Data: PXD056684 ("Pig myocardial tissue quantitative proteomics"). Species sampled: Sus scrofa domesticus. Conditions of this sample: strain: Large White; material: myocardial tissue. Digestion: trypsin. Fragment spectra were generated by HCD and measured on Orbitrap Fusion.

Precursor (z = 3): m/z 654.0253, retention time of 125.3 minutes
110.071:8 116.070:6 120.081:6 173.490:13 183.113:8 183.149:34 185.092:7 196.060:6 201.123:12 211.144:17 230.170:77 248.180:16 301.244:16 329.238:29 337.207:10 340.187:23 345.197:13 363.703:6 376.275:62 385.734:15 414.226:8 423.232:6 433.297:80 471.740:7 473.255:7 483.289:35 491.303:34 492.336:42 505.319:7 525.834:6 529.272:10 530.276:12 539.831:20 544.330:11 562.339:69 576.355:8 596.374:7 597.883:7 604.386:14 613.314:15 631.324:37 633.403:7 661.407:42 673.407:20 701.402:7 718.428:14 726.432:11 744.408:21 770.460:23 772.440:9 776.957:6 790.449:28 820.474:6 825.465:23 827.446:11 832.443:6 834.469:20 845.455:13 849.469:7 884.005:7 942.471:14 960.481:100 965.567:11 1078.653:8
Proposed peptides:
1. [+229.1629]-DQGTLTDPLEVEGK[+229.1629] 0.99
Mods: a TMT 6/10/11-plex tag on the N-terminus and a TMT 6/10/11-plex tag on K14
Cleavages seen: 12 of 13
Observed mass: 1959.054 Da
Residues whose order the peaks leave open: P8-L9
Assigned peaks: {"y1 +K[+229.1629]": 376.275, "y2 +G": 433.297, "y3 +E": 562.339, "y4 +V": 661.407, "y5 +E": 790.449, "b1 +[+229.1629]-D": 345.197, "b2 +Q": 473.255, "b3 +G": 530.276, "b4 +T": 631.324, "b5 +L": 744.408, "b6 +T": 845.455, "b7 +D": 960.481, "y3-H2O": 544.330, "y5-H2O": 772.440, "b4-H2O": 613.314, "b6-H2O": 827.446, "b7-H2O": 942.471, "internal PL-CO": 183.149, "internal PL": 211.144, "internal PLE": 340.187, "cleaved tag": 230.170}